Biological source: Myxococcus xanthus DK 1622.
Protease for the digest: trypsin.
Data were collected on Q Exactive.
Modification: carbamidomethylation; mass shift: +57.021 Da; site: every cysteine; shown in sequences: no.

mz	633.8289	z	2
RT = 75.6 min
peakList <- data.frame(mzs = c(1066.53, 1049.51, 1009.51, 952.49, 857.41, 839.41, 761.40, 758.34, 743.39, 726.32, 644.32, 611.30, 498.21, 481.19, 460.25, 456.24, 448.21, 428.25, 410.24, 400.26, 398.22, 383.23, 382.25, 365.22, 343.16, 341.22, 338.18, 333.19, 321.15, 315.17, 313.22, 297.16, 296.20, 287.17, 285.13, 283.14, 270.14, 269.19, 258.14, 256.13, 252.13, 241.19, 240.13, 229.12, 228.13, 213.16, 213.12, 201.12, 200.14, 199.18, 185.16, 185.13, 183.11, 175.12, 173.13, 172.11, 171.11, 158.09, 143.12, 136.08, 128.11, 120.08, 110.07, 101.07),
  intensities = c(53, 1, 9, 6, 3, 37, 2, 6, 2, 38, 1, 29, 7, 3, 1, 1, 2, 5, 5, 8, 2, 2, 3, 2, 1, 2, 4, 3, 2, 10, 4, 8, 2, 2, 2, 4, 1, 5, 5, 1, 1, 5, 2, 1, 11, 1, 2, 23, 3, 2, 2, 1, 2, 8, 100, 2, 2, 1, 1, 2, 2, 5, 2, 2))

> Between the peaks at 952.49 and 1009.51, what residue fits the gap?
Measured gap 57.02 versus residue mass 57.02: a match to glycine (G).

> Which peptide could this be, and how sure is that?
{"SLGGLIDLCYR": "high"}

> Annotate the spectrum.
136.08 [immonium Y], 143.12 [int LG-CO], 158.09 [y1-NH3], 171.11 [int LG], 173.13 [a2], 175.12 [y1], 183.11 [b2-H2O], 201.12 [b2], 228.13 [int LGG], 229.12 [int ID], 240.13 [b3-H2O], 258.14 [b3], 287.17 [a4], 297.16 [b4-H2O], 315.17 [b4], 321.15 [y2-NH3], 338.18 [y2], 341.22 [int LGGL], 400.26 [a5], 410.24 [b5-H2O], 428.25 [b5], 481.19 [y3-NH3], 498.21 [y3], 611.30 [y4], 726.32 [y5], 839.41 [y6], 952.49 [y7], 1009.51 [y8], 1049.51 [y9-NH3], 1066.53 [y9]
Probable second peptide in the scan: FHLYTVPGQVFYDASR, 3+, precursor 633.98. Ions: 285.13 [b2], 333.19 [y3], 398.22 [b3], 448.21 [y4], 758.34 [y6], 761.40 [b6], 857.41 [y7]